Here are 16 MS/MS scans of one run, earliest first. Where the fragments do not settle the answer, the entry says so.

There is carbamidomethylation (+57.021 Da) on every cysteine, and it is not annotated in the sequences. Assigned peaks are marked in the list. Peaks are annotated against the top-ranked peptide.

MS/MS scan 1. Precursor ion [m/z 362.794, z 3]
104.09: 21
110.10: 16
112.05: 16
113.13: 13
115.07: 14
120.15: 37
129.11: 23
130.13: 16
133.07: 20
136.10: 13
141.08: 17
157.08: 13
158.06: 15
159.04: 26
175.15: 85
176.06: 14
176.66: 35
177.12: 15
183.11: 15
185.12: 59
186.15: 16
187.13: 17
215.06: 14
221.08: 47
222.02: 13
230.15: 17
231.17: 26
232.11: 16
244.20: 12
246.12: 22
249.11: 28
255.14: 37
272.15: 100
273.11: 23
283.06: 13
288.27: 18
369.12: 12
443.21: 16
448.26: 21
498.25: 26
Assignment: no confident match

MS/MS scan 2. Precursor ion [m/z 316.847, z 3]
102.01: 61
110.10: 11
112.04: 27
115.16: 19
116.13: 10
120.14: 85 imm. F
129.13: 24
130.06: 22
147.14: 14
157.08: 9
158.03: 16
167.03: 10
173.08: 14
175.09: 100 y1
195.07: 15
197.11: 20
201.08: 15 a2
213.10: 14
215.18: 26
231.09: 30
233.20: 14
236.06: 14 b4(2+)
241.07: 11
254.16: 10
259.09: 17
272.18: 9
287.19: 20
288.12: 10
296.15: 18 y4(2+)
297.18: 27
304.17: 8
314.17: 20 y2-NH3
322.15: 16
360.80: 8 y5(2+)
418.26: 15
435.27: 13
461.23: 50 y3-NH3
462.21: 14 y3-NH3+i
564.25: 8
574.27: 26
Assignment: VEELFRR (55%); else anything else (45%)

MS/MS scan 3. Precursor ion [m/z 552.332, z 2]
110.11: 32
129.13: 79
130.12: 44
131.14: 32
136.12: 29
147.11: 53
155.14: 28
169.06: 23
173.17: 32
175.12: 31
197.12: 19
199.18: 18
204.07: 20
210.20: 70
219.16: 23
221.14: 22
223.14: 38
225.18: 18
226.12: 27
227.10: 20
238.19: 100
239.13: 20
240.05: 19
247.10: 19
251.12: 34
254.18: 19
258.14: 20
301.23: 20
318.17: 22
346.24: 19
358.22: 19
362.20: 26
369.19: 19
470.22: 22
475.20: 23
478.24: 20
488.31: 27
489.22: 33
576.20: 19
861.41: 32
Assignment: not identified

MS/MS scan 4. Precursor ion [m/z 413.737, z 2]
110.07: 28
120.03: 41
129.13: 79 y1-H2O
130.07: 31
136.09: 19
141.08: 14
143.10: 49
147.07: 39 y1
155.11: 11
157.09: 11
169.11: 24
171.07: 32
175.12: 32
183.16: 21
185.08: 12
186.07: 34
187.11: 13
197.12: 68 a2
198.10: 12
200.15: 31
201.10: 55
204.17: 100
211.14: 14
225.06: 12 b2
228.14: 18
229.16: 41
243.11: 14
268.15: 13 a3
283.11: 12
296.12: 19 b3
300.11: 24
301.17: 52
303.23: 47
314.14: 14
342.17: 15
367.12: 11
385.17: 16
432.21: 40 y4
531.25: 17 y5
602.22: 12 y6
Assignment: [-17.0265]-QLAVLGDK (70%); else [-17.0265]-QLAVLDGK (5%); else anything else (25%)

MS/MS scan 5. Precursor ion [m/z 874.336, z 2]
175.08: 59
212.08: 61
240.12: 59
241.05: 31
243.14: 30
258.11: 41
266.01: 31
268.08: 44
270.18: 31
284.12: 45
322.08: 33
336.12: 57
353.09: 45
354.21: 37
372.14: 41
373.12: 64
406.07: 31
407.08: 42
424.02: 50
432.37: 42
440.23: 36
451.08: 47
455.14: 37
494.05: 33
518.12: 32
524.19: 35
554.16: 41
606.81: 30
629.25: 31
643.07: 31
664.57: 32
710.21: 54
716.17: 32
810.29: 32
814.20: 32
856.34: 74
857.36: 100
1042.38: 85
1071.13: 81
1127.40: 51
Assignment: not identified

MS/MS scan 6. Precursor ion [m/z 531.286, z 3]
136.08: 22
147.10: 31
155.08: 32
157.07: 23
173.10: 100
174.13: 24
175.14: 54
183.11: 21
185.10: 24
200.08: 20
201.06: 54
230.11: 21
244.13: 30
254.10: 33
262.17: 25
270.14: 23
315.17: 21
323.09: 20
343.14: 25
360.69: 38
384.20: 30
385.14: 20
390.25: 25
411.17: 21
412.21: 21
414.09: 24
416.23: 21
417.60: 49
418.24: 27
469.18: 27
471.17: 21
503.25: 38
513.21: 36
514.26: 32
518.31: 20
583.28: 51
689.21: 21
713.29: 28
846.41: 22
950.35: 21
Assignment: unidentified

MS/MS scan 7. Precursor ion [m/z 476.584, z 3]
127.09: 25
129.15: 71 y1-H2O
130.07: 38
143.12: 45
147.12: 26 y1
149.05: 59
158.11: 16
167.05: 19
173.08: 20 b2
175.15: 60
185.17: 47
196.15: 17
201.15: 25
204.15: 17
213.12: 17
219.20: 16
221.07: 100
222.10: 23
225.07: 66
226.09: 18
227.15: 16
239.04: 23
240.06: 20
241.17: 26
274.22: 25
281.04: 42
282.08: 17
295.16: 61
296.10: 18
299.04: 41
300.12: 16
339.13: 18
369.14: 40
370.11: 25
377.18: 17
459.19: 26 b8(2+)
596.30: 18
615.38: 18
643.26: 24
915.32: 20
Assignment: GDLVLFDRNNHK (30%); else anything else (70%)

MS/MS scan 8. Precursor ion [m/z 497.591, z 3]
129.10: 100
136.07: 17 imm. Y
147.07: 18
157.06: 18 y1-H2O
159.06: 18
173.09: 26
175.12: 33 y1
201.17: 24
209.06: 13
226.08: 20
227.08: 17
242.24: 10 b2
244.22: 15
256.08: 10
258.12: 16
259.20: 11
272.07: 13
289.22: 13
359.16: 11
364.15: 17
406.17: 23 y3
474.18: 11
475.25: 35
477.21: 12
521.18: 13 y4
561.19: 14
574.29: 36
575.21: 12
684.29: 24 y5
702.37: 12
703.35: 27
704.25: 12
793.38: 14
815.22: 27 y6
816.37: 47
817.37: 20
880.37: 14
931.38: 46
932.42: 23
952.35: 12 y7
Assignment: KLLALHMYDCAR (90%)
Intensity explained: 21%
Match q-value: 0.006
Protein match: Asparagine synthetase B [glutamine-hydrolyzing] (asnB, P22106)

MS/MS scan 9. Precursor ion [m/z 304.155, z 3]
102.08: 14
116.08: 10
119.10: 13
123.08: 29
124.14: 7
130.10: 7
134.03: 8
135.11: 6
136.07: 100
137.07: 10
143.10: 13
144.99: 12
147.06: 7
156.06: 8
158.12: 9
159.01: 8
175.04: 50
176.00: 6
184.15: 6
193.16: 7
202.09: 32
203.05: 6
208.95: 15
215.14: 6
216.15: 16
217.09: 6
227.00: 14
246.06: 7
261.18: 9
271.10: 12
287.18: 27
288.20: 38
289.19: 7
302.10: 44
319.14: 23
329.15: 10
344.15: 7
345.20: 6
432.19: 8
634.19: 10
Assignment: not identified

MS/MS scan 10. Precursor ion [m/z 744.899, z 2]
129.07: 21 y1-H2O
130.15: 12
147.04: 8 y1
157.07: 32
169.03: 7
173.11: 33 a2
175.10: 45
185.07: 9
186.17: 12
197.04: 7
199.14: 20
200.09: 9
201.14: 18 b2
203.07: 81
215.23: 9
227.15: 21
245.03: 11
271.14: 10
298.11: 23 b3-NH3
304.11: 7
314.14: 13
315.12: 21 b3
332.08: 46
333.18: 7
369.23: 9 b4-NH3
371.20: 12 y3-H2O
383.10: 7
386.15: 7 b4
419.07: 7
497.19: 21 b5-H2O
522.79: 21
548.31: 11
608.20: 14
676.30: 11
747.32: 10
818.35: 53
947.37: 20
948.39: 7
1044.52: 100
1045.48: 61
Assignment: SINAEVTNSAIELK (85%); else anything else (15%)
Intensity explained: 20%
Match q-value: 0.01
Protein match: Endoribonuclease YicC (yicC, P23839)

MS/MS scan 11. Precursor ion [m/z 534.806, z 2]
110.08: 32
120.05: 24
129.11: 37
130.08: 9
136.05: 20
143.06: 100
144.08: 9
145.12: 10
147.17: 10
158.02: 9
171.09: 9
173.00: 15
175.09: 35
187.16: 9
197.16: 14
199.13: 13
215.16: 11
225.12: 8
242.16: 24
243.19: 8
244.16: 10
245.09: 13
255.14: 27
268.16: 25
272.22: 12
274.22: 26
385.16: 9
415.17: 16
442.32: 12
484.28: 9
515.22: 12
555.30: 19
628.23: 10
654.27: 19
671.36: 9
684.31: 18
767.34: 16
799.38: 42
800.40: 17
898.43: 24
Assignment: none found

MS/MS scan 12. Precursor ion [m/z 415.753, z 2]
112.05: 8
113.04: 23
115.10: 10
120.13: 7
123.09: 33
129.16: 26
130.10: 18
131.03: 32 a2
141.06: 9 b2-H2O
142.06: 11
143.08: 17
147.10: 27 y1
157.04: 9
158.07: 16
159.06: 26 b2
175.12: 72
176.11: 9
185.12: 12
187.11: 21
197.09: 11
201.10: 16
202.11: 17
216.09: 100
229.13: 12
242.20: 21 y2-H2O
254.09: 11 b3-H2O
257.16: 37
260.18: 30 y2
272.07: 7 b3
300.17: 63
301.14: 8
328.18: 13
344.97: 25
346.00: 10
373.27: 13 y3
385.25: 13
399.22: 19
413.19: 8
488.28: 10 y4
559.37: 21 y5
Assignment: GTLADILK (95%)
Intensity explained: 24%
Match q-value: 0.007
Protein match: Chaperone protein ClpB (clpB, P63285)

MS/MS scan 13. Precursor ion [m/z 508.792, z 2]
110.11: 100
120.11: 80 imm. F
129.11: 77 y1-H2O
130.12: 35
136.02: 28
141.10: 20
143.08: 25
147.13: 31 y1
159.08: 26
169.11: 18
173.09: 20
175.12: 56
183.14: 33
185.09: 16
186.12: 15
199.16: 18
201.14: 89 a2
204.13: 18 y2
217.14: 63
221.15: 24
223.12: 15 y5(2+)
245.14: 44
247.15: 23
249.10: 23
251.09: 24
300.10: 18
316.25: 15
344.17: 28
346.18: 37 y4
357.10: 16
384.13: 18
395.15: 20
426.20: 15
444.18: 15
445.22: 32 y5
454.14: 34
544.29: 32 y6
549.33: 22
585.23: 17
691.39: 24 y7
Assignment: DLPFVVAAGK (98%)
Intensity explained: 34%
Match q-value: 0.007
Protein match: Pseudouridine-5'-phosphate glycosidase (psuG, P33025)

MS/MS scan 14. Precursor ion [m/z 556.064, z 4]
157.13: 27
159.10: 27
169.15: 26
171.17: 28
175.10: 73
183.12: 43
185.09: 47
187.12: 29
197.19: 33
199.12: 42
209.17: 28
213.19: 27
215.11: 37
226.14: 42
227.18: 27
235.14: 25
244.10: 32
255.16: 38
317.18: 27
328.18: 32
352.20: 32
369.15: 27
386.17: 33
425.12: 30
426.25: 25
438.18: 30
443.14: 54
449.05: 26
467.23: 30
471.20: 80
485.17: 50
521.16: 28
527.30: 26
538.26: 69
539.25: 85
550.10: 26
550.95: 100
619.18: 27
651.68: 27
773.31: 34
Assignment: no confident match

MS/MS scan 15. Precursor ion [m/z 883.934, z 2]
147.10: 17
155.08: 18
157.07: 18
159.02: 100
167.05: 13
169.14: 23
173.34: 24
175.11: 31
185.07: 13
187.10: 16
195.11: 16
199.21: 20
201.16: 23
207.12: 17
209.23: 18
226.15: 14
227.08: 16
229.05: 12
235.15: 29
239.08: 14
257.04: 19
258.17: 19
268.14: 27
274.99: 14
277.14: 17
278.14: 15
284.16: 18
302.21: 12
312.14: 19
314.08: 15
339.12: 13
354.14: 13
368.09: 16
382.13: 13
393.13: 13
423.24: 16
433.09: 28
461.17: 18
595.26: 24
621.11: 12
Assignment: no confident match

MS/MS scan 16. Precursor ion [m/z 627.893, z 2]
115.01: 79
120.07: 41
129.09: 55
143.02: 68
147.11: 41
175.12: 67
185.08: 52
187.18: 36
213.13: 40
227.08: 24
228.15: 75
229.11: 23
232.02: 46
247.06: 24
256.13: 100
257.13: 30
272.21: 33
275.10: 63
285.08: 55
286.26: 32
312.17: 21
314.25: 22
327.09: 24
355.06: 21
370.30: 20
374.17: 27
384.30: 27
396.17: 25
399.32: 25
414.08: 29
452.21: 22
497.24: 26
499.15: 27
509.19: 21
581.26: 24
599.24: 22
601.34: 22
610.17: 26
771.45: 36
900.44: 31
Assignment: no peptide assigned

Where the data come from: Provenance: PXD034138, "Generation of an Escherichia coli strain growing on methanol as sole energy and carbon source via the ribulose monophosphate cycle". Sample species: Escherichia coli. The study compares the proteome of an ancestral methanol-dependent Escherichia coli strain (BW25113 ΔfrmA ΔtpiA expressing mdh, hps and phi) grown on methanol plus pyruvate with that of an evolved synthetic methylotroph grown on methanol alone. Five biological replicate cultures per strain were harvested at mid-exponential phase and analysed by label-free proteomics. Conditions of this sample: material: cells. Proteins were cut into peptides with trypsin. Analysis was carried out on Orbitrap Fusion Lumos. Fragment masses are of low resolution, good to about 0.5 m/z.